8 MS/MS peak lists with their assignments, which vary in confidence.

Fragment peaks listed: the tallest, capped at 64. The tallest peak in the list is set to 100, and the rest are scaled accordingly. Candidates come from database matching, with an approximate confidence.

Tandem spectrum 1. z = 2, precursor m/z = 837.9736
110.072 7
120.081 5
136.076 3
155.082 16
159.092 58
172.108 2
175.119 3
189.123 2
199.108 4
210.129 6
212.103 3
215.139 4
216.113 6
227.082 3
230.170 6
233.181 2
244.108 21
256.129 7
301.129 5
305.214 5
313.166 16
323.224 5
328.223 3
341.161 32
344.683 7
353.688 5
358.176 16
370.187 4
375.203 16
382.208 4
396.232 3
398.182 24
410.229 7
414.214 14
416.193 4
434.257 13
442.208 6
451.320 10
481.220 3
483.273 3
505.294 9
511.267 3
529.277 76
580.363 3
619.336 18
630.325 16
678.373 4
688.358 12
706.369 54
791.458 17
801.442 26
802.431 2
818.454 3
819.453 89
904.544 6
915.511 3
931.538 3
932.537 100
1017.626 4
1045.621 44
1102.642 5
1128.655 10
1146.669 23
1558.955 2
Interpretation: [+304.2071]-EANSIIITPGWGL, probability 99%
Explained intensity: 84%; Measured neutral mass: 1673.933 Da; Stretches of unproven order: P9-G10, G12-L13
Peak identities: 155.082 = int PG; 159.092 = imm(W); 189.123 = y2; 199.108 = int TP; 215.139 = int IT; 216.113 = int GW-CO; 244.108 = int GW; 256.129 = int TPG; 301.129 = int GWG; 305.214 = tag ion; 328.223 = int IIT; 341.161 = int PGW; 375.203 = y3; 398.182 = int PGWG; 414.214 = y4-H2O; 434.257 = b1; 442.208 = int TPGW; 505.294 = b2; 529.277 = y5; 619.336 = b3; 630.325 = y6; 678.373 = a4; 688.358 = b4-H2O; 706.369 = b4; 791.458 = a5; 801.442 = b5-H2O; 802.431 = b5-NH3; 819.453 = b5; 904.544 = a6; 915.511 = b6-NH3; 932.537 = b6; 1017.626 = a7; 1045.621 = b7; 1128.655 = b8-H2O; 1146.669 = b8

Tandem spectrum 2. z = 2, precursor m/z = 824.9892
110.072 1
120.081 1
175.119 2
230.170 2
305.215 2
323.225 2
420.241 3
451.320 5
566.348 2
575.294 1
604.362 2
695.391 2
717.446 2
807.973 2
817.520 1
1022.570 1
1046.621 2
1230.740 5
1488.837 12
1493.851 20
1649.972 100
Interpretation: [+304.2071]-DALLVIQW[+3.9949]NIR, probability 40%
Measured neutral mass: 1647.964 Da
Peak identities: 175.119 = y1; 305.215 = tag ion; 420.241 = b1; 575.294 = y4-NH3; 604.362 = b3; 717.446 = b4

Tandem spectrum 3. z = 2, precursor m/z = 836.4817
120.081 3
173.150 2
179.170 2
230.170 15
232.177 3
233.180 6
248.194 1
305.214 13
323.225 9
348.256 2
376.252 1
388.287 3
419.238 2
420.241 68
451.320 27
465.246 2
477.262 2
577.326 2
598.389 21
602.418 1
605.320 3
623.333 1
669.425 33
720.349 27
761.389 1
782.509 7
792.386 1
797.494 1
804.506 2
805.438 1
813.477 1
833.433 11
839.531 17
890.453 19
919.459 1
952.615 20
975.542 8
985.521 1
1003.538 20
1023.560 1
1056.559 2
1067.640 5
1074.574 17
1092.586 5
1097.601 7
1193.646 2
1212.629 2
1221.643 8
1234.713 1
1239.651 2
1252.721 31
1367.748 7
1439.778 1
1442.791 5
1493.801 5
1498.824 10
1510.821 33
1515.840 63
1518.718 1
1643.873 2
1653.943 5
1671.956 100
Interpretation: [+304.2071]-N[+0.9840]GQDLGIAFK[+304.2071], probability 99%
Explained intensity: 70%; Measured neutral mass: 1670.949 Da; Stretches of unproven order: none
Peak identities: 120.081 = imm(F); 305.214 = tag ion; 420.241 = b1; 451.320 = y1; 477.262 = b2; 577.326 = a3; 598.389 = y2; 605.320 = b3; 669.425 = y3; 720.349 = b4; 782.509 = y4; 805.438 = a5; 833.433 = b5; 839.531 = y5; 890.453 = b6; 952.615 = y6; 975.542 = a7; 985.521 = b7-H2O; 1003.538 = b7; 1056.559 = b8-H2O; 1067.640 = y7; 1074.574 = b8; 1193.646 = a9; 1221.643 = b9; 1234.713 = y9-H2O; 1252.721 = y9; 1671.956 = prec

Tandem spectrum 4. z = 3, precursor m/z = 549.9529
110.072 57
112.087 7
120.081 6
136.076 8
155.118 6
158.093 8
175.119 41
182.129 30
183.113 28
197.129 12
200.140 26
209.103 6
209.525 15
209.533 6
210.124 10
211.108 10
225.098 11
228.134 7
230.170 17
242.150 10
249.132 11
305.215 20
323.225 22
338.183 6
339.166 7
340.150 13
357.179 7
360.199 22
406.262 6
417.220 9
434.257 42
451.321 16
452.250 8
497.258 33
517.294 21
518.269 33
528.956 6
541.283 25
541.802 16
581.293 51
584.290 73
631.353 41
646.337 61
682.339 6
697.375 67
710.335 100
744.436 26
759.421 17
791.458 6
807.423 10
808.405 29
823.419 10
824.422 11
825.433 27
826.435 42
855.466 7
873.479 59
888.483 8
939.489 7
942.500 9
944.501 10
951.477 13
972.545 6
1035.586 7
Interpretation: [+304.2071]-EM[+15.9949]EIQLSHANR, probability 99%
Explained intensity: 58%; Measured neutral mass: 1646.837 Da; Stretches of unproven order: A9-N10
Peak identities: 110.072 = imm(H); 112.087 = imm(R-NH3); 158.093 = y1-NH3; 175.119 = y1; 209.103 = int HA; 225.098 = int SH; 242.150 = int IQ; 249.132 = y4++; 305.215 = tag ion; 338.183 = int LSH; 360.199 = y3; 406.262 = a1; 434.257 = b1; 497.258 = y4; 517.294 = b2-CH4SO; 581.293 = b2; 584.290 = y5; 646.337 = b3-CH4SO; 682.339 = a3; 697.375 = y6; 710.335 = b3; 759.421 = b4-CH4SO; 807.423 = y7-H2O; 808.405 = y7-NH3; 823.419 = b4; 824.422 = prec++; 825.433 = y7; 951.477 = b5

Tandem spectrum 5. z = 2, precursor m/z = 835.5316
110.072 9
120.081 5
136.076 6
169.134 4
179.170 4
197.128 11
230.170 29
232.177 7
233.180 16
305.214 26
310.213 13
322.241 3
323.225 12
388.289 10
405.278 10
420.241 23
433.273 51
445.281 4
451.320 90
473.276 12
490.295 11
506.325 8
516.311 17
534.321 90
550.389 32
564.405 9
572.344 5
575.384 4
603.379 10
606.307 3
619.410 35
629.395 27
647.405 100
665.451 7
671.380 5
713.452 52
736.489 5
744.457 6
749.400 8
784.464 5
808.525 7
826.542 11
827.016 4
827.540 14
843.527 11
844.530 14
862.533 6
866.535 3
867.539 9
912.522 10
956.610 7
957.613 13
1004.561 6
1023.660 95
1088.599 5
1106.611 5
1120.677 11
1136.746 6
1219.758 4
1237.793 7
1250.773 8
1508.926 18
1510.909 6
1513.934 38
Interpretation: [+304.2071]-QTIPVIYVK[+304.2071] isolated at M+1, probability 99%
Explained intensity: 61%; Measured neutral mass: 1669.049 Da (M+1 peak); Stretches of unproven order: none
Peak identities: 136.076 = imm(Y); 169.134 = int PV-CO; 197.128 = int PV; 305.214 = tag ion; 310.213 = int IPV; 405.278 = a1; 433.273 = b1; 451.320 = y1; 473.276 = int PVIY; 506.325 = a2; 516.311 = b2-H2O; 534.321 = b2; 550.389 = y2; 572.344 = int PVIYV; 619.410 = a3; 629.395 = b3-H2O; 647.405 = b3; 713.452 = y3; 744.457 = b4; 808.525 = y4-H2O; 826.542 = y4; 827.540 = y4 isotope; 843.527 = b5; 844.530 = b5 isotope; 956.610 = b6; 957.613 = b6 isotope; 1219.758 = y8-NH3

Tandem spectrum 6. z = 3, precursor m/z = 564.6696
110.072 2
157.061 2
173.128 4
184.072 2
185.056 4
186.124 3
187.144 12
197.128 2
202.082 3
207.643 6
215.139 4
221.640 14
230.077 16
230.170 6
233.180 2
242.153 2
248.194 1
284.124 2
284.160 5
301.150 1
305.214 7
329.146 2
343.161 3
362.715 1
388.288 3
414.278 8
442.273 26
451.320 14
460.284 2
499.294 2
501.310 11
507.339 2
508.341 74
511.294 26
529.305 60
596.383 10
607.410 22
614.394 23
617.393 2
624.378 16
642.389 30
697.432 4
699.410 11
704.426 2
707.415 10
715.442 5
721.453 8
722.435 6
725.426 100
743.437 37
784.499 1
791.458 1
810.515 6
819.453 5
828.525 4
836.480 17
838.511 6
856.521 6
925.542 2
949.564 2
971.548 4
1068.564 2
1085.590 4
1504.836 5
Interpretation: [+304.2071]-HSLTIN[+0.9840]NVGK[+304.2071], probability 90%; alternatively [+304.2071]-HSLTINN[+0.9840]VGK[+304.2071], probability 5%
The doubt is over which residue is modified.
Explained intensity: 84%; Measured neutral mass: 1690.987 Da; Stretches of unproven order: none
Peak identities, taking the likeliest candidate: 110.072 = imm(H); 187.144 = int LT-CO; 197.128 = int LT-H2O; 202.082 = int N[+0.9840]N-CO; 215.139 = int LT; 221.640 = b1++; 230.077 = int N[+0.9840]N; 305.214 = tag ion; 329.146 = int N[+0.9840]NV; 343.161 = int IN[+0.9840]N; 414.278 = a1; 442.273 = b1; 451.320 = y1; 501.310 = a2; 508.341 = y2; 511.294 = b2-H2O; 529.305 = b2; 607.410 = y3; 614.394 = a3; 624.378 = b3-H2O; 642.389 = b3; 704.426 = y4-NH3; 715.442 = a4; 721.453 = y4; 725.426 = b4-H2O; 743.437 = b4; 819.453 = y5-NH3; 828.525 = a5; 836.480 = y5; 838.511 = b5-H2O; 856.521 = b5; 949.564 = y6; 971.548 = b6; 1068.564 = b7-NH3; 1085.590 = b7

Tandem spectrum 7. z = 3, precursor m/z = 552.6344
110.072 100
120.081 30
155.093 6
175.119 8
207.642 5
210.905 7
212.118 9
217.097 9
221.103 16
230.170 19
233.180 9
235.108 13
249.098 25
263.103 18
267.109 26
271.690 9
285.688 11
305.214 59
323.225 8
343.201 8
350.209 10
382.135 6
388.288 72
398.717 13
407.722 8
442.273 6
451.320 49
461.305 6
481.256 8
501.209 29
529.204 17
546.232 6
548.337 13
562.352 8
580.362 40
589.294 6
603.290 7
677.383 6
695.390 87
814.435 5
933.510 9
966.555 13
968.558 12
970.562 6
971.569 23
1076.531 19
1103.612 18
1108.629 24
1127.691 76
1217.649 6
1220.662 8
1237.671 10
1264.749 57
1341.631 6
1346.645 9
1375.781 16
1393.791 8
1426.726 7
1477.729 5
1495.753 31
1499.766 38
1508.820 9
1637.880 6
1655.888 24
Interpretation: FDEHK[+304.2071]DEK[+304.2071], probability 99%
Explained intensity: 61%; Measured neutral mass: 1654.881 Da; Stretches of unproven order: none
Peak identities: 110.072 = imm(H); 120.081 = imm(F); 235.108 = a2; 249.098 = int EH-H2O; 263.103 = b2; 267.109 = int EH; 305.214 = tag ion; 382.135 = int DEH; 451.320 = y1; 481.256 = b5++; 501.209 = a4; 529.204 = b4; 548.337 = int K[+304.2071]D; 562.352 = y2-H2O; 580.362 = y2; 603.290 = b7++; 677.383 = y3-H2O; 695.390 = y3; 814.435 = int DEHK[+304.2071]; 1076.531 = b6; 1127.691 = y4; 1264.749 = y5; 1375.781 = y6-H2O; 1393.791 = y6; 1508.820 = y7; 1655.888 = prec

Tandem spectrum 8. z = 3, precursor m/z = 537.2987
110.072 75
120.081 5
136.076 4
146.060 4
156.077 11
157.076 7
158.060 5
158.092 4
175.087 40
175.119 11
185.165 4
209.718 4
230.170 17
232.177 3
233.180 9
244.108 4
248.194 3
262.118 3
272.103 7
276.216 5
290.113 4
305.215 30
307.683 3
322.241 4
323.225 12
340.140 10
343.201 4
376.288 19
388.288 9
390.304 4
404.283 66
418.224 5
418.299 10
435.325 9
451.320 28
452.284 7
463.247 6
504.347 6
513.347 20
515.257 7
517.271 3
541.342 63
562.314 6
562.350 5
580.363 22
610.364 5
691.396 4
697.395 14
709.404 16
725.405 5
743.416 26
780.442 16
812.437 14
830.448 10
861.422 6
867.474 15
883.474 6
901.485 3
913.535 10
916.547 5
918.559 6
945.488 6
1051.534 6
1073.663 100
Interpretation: [+304.2071]-VHW[+15.9949]SAEEK[+304.2071], probability 75%
Measured neutral mass: 1608.874 Da
Peak identities: 110.072 = imm(H); 262.118 = int W[+15.9949]S-CO; 272.103 = int W[+15.9949]S-H2O; 290.113 = int W[+15.9949]S; 305.215 = tag ion; 340.140 = int HW[+15.9949]; 376.288 = a1; 404.283 = b1; 451.320 = y1; 513.347 = a2; 541.342 = b2; 562.350 = y2-H2O; 580.363 = y2; 691.396 = y3-H2O; 709.404 = y3; 725.405 = b3-H2O; 743.416 = b3; 780.442 = y4; 812.437 = b4-H2O; 830.448 = b4; 867.474 = y5; 883.474 = b5-H2O; 901.485 = b5; 1051.534 = y6-H2O

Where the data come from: Source species: Python bivittatus. The protease here was trypsin. Analysis was carried out on Q Exactive HF-X. Charge deconvolution was applied to those fragments whose charge was readable.